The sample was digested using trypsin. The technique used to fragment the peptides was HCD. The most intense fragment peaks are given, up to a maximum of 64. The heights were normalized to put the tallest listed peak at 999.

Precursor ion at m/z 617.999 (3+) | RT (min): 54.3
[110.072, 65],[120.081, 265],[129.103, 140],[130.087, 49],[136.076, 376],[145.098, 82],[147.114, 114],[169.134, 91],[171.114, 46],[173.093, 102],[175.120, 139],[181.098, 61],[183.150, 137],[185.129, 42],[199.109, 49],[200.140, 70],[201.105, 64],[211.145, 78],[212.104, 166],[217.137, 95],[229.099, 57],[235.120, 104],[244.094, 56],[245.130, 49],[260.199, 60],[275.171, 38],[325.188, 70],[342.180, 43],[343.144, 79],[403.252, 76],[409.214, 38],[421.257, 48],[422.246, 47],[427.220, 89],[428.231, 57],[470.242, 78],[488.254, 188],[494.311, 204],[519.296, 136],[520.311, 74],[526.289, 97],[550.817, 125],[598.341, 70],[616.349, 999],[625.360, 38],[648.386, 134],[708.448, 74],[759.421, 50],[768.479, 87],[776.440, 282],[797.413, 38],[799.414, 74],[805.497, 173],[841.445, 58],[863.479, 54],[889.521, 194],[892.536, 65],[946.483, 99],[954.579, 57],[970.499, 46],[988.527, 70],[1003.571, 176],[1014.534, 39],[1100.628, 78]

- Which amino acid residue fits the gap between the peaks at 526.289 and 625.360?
  Observed difference: 99.071. Matching residue: valine (V). Residue mass: 99.068.

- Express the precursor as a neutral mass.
  Neutral mass = 3 × (m/z − 1.00728) = 1850.975 Da.

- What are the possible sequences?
  PLTDVVDGYSPTLPHLK
How sure: secure, 99%
Competing matches: -

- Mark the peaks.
  147.114 (y1 +K), 260.199 (y2 +L), 494.311 (y4 +PH), 708.448 (y6 +TL), 805.497 (y7 +P), 403.252 (y7^2+), 892.536 (y8 +S), 211.145 (b2 +PL), 427.220 (b4 +TD), 526.289 (b5 +V), 625.360 (b6 +V), 797.413 (b8 +DG), 129.103 (y1-H2O), 130.087 (y1-NH3), 519.296 (y9-H2O^2+), 409.214 (b4-H2O), 183.150 (a2), 110.072 (imm. H), 136.076 (imm. Y)

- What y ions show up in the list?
  y1, y2, y4, y6, y7 and y8.

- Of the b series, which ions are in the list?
  b2, b4, b5, b6 and b8.